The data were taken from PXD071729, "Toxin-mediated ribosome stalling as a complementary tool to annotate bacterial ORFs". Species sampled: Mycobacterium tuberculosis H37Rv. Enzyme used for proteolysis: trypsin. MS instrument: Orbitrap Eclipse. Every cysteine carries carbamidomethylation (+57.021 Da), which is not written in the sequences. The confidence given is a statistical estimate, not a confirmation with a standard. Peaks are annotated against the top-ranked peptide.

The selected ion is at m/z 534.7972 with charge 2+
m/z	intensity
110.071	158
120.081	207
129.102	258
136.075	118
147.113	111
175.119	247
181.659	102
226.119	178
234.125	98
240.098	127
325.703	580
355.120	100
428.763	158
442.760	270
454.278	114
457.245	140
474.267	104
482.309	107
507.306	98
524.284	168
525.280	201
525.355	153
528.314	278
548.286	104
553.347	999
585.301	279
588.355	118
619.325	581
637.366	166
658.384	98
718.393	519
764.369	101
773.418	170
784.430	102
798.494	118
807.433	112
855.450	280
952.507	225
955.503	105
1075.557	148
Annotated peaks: y1 (175.12) | Imm-F (120.08) | y4 (524.28) | y5 (637.37) | Imm-Y (136.08) | y8 (955.50) | y6 (784.43)
Rank 1: LGNFLVSYR
ID confidence: 0.90
Not ruled out: none in contention
Formula: C50H77N13O13
Bonds covered: 5 of 8
Taxon: Mycobacterium tuberculosis
Order not shown by the fragments: G2-N3, V6-Y8
Probable co-eluting peptide: NKLNDLEDALQQAK, charge 3, m/z 533.95; its peaks: y1 (147.11) | y4 (474.27) | b5 (585.30) | y6 (658.38) | y7 (773.42)